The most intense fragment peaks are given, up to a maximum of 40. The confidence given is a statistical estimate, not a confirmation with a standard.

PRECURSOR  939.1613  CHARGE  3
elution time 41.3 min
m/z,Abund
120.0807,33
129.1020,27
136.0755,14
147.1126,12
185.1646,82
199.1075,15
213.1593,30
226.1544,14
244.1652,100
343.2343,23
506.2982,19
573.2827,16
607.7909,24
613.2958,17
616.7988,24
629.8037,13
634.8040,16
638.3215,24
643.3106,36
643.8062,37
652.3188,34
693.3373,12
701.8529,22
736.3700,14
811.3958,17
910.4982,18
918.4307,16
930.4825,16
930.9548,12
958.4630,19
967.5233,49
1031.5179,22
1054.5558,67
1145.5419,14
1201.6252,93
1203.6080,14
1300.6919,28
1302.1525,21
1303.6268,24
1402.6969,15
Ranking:
1. VIPTGDNKFSALNSAVFSGGSFIYVPK - 0.90
Theoretical neutral mass: 2814.4592 Da | Precursor error: +1.0 ppm | Matched intensity: 60% | Source protein: FeS assembly protein SufB (Amuc_0488, B2UNV6) | Protein's organism: Akkermansia muciniphila | Measured neutral mass: 2814.462 Da | Stretches of unproven order: V1-I2, P3-A15, G20-I23
Interpreted peaks:
| m/z | ion |
|---|---|
| 120.08 | imm F |
| 129.10 | y1-H2O |
| 136.08 | imm Y |
| 147.11 | y1 |
| 185.16 | a2 |
| 199.11 | int PT |
| 213.16 | b2 |
| 226.15 | y2-H2O |
| 244.17 | y2 |
| 343.23 | y3 |
| 506.30 | y4 |
| 613.30 | int PTGDNK |
| 910.50 | y8 |
| 967.52 | y9 |
| 1054.56 | y10 |
| 1201.63 | y11 |
| 1300.69 | y12 |
| 1302.15 | y25++ |

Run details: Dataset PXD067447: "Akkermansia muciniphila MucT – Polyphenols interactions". In terms of species, the sample is from Akkermansia muciniphila ATCC BAA-835. Sample conditions: strain: MucT (ATCC BAA-835); material: cells; medium: basal medium; treatment: vehicle control; time: 12 h. Protease: trypsin. For these measurements the instrument was Orbitrap Exploris 480 and fragmentation was done by HCD.